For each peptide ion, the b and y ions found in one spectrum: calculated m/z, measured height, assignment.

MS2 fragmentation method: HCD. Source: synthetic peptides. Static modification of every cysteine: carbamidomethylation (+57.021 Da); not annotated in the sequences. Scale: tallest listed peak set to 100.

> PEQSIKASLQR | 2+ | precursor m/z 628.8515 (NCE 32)
175.12; 22 = y_1
227.10; 48 = b_2
303.18; 5 = y_2
351.72; 3 = y_6^2
355.16; 53 = b_3
408.26; 3 = y_7^2
416.26; 6 = y_3
442.19; 27 = b_4
451.77; 8 = y_8^2
503.29; 26 = y_4
515.80; 53 = y_9^2
555.28; 9 = b_5
574.33; 67 = y_5
580.33; 46 = y_10^2
683.37; 4 = b_6
702.43; 100 = y_6
754.41; 6 = b_7
815.51; 35 = y_7
841.44; 2 = b_8
902.54; 68 = y_8
954.53; 3 = b_9
1030.60; 49 = y_9
1082.58; 4 = b_10
1159.64; 16 = y_10

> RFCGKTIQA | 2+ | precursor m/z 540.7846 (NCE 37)
218.11; 48 = y_2
304.18; 12 = b_2
325.17; 5 = b_5^2
331.20; 5 = y_3
375.69; 54 = b_6^2
432.23; 18 = b_7^2
464.21; 31 = b_3
496.26; 8 = b_8^2
521.23; 68 = b_4
649.32; 100 = b_5
750.37; 74 = b_6
863.46; 46 = b_7

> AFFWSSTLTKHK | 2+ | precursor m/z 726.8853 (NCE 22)
147.11; 15 = y_1
219.11; 30 = b_2
284.17; 30 = y_2
366.18; 40 = b_3
412.27; 10 = y_3
513.31; 18 = y_4
544.30; 28 = y_9^2
552.26; 13 = b_4
617.83; 100 = y_10^2
626.40; 7 = y_5
639.29; 7 = b_5
691.37; 15 = y_11^2
814.48; 26 = y_7
901.51; 62 = y_8
1087.59; 35 = y_9
1169.60; 7 = b_10
1234.66; 18 = y_10

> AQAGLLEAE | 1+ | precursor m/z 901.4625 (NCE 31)
148.06; 12 = y_1
200.10; 75 = b_2
219.10; 39 = y_2
271.14; 34 = b_3
328.16; 61 = b_4
348.14; 15 = y_3
441.25; 100 = b_5
461.22; 22 = y_4
554.33; 41 = b_6
683.37; 34 = b_7
754.41; 9 = b_8

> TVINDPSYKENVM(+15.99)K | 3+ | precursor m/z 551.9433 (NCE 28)
147.11; 3 = y_1
201.12; 34 = b_2
294.15; 3 = y_2
314.21; 2 = b_3
507.26; 2 = y_4
507.75; 1 = y_8^2
543.28; 3 = b_5
556.28; 46 = y_9^2
613.79; 9 = y_10^2
636.30; 2 = y_5
670.81; 24 = y_11^2
727.36; 100 = b_7
764.40; 2 = y_6
776.89; 4 = y_13^2
927.46; 1 = y_7
1014.49; 1 = y_8
1111.55; 5 = y_9
1226.57; 2 = y_10

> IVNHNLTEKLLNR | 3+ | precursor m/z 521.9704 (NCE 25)
213.16; 14 = b_2
402.25; 14 = y_3
515.33; 21 = y_4
619.35; 14 = y_10^2
676.38; 100 = y_11^2
725.91; 21 = y_12^2

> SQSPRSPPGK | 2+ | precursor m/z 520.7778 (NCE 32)
147.11; 24 = y_1
204.13; 5 = y_2
216.10; 79 = b_2
301.19; 16 = y_3
303.13; 23 = b_3
322.16; 5 = b_6^2
369.72; 6 = y_7^2
370.69; 9 = b_7^2
398.24; 19 = y_4
413.23; 34 = y_8^2
477.26; 16 = y_9^2
485.27; 7 = y_5
556.28; 11 = b_5
643.32; 22 = b_6
738.43; 63 = y_7
740.37; 5 = b_7
825.46; 100 = y_8
894.44; 31 = b_9

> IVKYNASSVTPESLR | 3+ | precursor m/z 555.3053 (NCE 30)
175.12; 3 = y_1
213.16; 6 = b_2
301.17; 39 = y_5^2
351.69; 14 = y_6^2
375.24; 8 = y_3
388.72; 2 = b_7^2
432.23; 2 = b_8^2
504.28; 8 = y_4
532.29; 6 = b_10^2
601.33; 100 = y_5
618.36; 1 = b_5
689.40; 4 = b_6
702.38; 38 = y_6
726.38; 5 = y_13^2
775.91; 2 = y_14^2
776.43; 4 = b_7
801.45; 8 = y_7
863.46; 10 = b_8
888.48; 9 = y_8
962.53; 6 = b_9
975.51; 2 = y_9
1063.58; 1 = b_10

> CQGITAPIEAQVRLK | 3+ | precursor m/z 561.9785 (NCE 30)
147.11; 7 = y_1
260.20; 5 = y_2
289.10; 33 = b_2
322.22; 1 = y_5^2
346.12; 23 = b_3
357.73; 8 = y_6^2
416.30; 9 = y_3
422.26; 7 = y_7^2
459.20; 8 = b_4
478.80; 2 = y_8^2
515.37; 14 = y_4
527.32; 100 = y_9^2
560.25; 4 = b_5
562.84; 30 = y_10^2
613.37; 55 = y_11^2
631.29; 33 = b_6
643.42; 21 = y_5
669.91; 10 = y_12^2
698.42; 89 = y_13^2
714.46; 39 = y_6
728.34; 4 = b_7
762.45; 4 = y_14^2
841.42; 3 = b_8
843.50; 55 = y_7
956.59; 12 = y_8
1053.64; 46 = y_9
1124.68; 4 = y_10
1225.73; 3 = y_11

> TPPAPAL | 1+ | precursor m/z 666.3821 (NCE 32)
199.11; 42 = b_2
296.16; 40 = b_3
300.19; 100 = y_3
367.20; 81 = b_4
371.23; 6 = y_4
468.28; 23 = y_5
535.29; 6 = b_6
565.33; 86 = y_6

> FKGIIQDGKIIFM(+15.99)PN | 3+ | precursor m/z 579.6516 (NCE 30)
133.06; 6 = y_1
230.11; 100 = y_2
276.17; 3 = b_2
377.15; 3 = y_3
446.28; 3 = b_4
494.28; 2 = b_9^2
550.83; 5 = b_10^2
559.36; 6 = b_5
607.37; 4 = b_11^2
680.90; 12 = b_12^2
687.42; 3 = b_6
754.42; 8 = b_13^2
802.45; 5 = b_7
859.47; 2 = b_8
987.56; 2 = b_9
1100.65; 2 = b_10

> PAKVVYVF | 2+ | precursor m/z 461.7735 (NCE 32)
166.09; 100 = y_1
169.10; 10 = b_2
265.15; 23 = y_2
297.19; 32 = b_3
329.70; 15 = b_6^2
396.26; 39 = b_4
495.33; 34 = b_5
658.39; 72 = b_6
754.45; 2 = y_6
757.46; 16 = b_7
825.49; 2 = y_7

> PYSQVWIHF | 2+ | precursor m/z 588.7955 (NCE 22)
166.09; 35 = y_1
261.12; 68 = b_2
303.15; 42 = y_2
416.23; 16 = y_3
476.21; 13 = b_4
506.26; 70 = b_8^2
575.28; 22 = b_5
602.31; 28 = y_4
701.38; 9 = y_5
761.36; 13 = b_6
874.45; 23 = b_7
916.47; 100 = y_7
1079.53; 35 = y_8

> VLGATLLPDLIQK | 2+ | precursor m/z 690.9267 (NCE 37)
147.11; 9 = y_1
213.16; 46 = b_2
270.18; 53 = b_3
275.17; 32 = y_2
341.22; 6 = b_4
357.21; 10 = y_6^2
388.26; 20 = y_3
442.27; 6 = b_5
501.34; 22 = y_4
555.35; 4 = b_6
616.37; 4 = y_5
713.42; 100 = y_6
826.50; 26 = y_7
939.59; 7 = y_8
1040.64; 7 = y_9
1111.67; 2 = y_10
1168.69; 9 = y_11